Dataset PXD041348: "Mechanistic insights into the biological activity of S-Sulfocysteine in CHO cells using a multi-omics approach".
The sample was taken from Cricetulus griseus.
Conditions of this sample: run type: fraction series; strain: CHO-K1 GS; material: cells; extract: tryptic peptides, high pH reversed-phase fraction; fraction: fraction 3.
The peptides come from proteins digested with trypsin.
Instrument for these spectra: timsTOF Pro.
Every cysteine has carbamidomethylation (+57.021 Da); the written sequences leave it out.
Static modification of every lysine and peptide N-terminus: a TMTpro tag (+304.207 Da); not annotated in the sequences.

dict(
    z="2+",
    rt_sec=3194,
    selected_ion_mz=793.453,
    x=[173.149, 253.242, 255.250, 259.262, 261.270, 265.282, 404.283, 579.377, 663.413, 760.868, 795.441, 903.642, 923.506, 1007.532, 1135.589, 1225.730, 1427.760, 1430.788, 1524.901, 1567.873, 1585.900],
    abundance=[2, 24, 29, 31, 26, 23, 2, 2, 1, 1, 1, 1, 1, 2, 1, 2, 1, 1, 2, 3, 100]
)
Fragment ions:
b1: 404.283
y2: 579.377
y5: 923.506
b7: 1007.532
b8: 1135.589
parent: 1585.900
Suggested sequence: VSATSQEQK
Posterior probability: 0.90
Modified residues: only the fixed ones
Calculated mass: 1584.8968 Da
Share of listed intensity explained: 42%
Backbone bonds with an ion: 4 of 8
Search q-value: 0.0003
Protein's organism: Cricetulus griseus
Measured neutral mass: 1584.891 Da
Order not fixed by the main ion series: S2-T4, S5-E7